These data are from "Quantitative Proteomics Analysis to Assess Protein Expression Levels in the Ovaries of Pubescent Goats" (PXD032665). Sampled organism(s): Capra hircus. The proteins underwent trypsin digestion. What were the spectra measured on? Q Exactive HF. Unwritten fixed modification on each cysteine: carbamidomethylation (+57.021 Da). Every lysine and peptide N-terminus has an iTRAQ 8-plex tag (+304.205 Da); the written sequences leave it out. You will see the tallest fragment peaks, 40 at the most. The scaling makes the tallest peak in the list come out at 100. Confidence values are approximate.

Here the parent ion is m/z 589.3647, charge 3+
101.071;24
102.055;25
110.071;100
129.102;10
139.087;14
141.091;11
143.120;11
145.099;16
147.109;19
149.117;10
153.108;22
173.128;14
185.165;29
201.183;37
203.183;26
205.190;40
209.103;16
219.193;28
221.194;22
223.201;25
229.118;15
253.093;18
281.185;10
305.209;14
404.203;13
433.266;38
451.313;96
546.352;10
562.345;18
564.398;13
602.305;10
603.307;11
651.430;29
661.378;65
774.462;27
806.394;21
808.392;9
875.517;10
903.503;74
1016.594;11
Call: QLDLELVSIK
How sure: secure
Precursor mass error: -5.0 ppm | Intensity explained: 42% | Observed mass: 1765.072 Da
Annotation:
101.07: imm. Q
102.06: imm. E
305.21: whole tag
433.27: b1
451.31: y1
546.35: b2
564.40: y2
651.43: y3
661.38: b3
774.46: b4
903.50: b5
1016.59: b6